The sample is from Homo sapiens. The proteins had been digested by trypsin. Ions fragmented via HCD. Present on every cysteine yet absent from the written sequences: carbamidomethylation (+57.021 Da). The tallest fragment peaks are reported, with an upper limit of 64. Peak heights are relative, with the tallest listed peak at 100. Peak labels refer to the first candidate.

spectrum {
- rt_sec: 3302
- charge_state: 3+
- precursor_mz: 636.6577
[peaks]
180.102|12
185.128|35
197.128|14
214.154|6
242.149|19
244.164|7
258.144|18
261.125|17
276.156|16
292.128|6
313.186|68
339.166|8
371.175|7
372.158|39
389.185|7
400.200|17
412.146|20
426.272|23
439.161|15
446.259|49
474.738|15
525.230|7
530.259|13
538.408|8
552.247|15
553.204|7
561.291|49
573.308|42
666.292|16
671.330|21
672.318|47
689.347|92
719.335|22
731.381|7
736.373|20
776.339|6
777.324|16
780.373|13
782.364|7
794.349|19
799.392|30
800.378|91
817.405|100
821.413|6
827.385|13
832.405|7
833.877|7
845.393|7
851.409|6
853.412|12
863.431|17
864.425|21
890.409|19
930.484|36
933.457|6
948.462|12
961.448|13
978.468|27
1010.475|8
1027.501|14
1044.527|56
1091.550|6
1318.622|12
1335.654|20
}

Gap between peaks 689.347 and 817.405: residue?
Gap of 128.058 observed, consistent with residue mass 128.059 for glutamine (Q).

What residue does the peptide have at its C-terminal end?
Lysine (K).

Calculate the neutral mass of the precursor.
A neutral mass of 1906.951 Da follows from (m/z − 1.00728) × 3.

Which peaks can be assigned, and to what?
y2 +EK (276.156), y4 +GL (446.259), y5 +D (561.291), y6 +Q (689.347), y7 +Q (817.405), y8 +L (930.484), y9 +N (1044.527), y11 +YQ (1335.654), b2 +AI (185.128), b3 +Q (313.186), b4 +I (426.272), b5 +M[Oxidation] (573.308), b6 +Y (736.373), b7 +Q (864.425), b8 +N (978.468), b9 +L (1091.550), y2-H2O (258.144), y6-H2O (671.330), y6-NH3 (672.318), y7-H2O (799.392), y7-NH3 (800.378), y7-H2O++ (400.200), y9-NH3 (1027.501), y11-NH3 (1318.622), y14-H2O++ (853.412), b6-NH3 (719.335), b8-NH3 (961.448), internal-IQ-CO (214.154), internal-IQ (242.149), internal-IM[Oxidation] (261.125), internal-YQ (292.128), internal-QIM[Oxidation] (389.185), internal-M[Oxidation]YQ (439.161), internal-QIM[Oxidation]Y (552.247), internal-M[Oxidation]YQN (553.204)

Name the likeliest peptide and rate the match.
AIQIM[Oxidation]YQNLQQDGLEK (99%)

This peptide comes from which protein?
Carboxypeptidase Q (CPQ, Q9Y646), residues 87 to 102.

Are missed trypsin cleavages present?
It has none.